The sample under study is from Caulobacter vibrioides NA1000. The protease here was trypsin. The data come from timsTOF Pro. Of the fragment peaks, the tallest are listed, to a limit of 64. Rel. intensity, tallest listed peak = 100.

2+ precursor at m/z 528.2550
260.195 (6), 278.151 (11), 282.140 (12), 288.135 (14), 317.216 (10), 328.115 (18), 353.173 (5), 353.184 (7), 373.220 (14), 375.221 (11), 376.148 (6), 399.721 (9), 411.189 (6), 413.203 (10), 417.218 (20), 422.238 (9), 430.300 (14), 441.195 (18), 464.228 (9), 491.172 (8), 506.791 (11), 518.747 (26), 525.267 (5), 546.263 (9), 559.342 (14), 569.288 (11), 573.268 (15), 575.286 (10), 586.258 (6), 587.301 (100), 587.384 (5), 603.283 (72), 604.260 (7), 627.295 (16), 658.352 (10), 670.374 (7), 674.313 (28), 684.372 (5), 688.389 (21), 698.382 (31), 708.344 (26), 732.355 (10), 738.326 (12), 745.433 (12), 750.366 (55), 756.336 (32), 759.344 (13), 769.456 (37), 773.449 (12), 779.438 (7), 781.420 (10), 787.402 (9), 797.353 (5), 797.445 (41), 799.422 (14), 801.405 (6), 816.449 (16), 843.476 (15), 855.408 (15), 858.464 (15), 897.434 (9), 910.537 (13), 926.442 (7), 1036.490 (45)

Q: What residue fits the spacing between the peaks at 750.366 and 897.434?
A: Difference 147.068, in line with phenylalanine (F) (residue mass 147.068).

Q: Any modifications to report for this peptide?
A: No modification to report.

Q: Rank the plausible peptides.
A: GTFYPDDLK (prob. 99%)

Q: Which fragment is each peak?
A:
* 587.301 = y5
* 750.366 = y6
* 441.195 = int(PDDL)
* 328.115 = int(PDD)
* 288.135 = b3-H2O
* 278.151 = a3
* 375.221 = y3
* 569.288 = y5-H2O
* 732.355 = y6-H2O
* 897.434 = y7
* 491.172 = int(YPDD)
* 376.148 = int(YPD)
* 260.195 = y2
Another precursor seems to contribute: LRELEGVLAGEGQGR, charge 3, m/z 528.62; its peaks: y4 417.218, y5 546.263, y6 603.283, b6 698.382, y8 787.402, b7 797.445, b8 910.537